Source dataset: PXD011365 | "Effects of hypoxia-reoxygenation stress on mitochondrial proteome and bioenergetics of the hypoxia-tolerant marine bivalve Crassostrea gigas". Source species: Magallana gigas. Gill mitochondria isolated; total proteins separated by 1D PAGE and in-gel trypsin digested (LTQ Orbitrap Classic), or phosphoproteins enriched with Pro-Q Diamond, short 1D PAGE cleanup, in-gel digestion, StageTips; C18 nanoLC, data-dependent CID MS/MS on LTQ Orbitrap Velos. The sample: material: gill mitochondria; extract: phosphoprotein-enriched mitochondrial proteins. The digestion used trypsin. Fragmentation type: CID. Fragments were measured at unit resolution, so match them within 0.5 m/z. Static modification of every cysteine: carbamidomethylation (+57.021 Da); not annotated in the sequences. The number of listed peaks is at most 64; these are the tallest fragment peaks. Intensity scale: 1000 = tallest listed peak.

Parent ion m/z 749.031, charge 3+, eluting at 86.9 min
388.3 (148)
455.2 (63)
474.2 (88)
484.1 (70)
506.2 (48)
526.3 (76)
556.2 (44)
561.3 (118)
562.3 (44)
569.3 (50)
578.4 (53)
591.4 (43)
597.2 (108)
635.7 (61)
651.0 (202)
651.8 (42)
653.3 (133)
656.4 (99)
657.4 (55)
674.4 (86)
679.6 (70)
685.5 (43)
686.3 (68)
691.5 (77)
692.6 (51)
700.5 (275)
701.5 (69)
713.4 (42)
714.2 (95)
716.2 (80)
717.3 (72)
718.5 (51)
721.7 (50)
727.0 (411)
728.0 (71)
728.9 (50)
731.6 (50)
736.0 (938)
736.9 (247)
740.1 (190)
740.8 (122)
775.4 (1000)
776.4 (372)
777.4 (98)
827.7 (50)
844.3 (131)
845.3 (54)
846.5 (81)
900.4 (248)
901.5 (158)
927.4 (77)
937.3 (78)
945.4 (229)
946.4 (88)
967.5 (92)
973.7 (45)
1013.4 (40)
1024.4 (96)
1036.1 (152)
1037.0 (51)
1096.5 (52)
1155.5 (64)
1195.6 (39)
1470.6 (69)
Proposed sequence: ETAHEYLTPIDEAPSGM(ox)LVR
Confidence: probable, 90%
Intensity explained: 57%
Bonds covered: 8 of 19
Neutral mass: 2244.071 Da
Stretches of unproven order: E1-L7, P9-I10, P14-S15, G16-V19
Fragment annotation:
591.4 → y5
775.4 → y7
388.3 → y7^2
846.5 → y8
651.0 → y12^2
844.3 → b7
945.4 → b8
1155.5 → b10
578.4 → b10^2
635.7 → b11^2
700.5 → b12^2
1470.6 → b13
736.0 → b13^2
1036.1 → b19^2
927.4 → b8-18
1024.4 → b9-18
569.3 → b10-18^2
727.0 → b13-18^2
776.4 → y7 iso1
845.3 → b7 iso1
946.4 → b8 iso1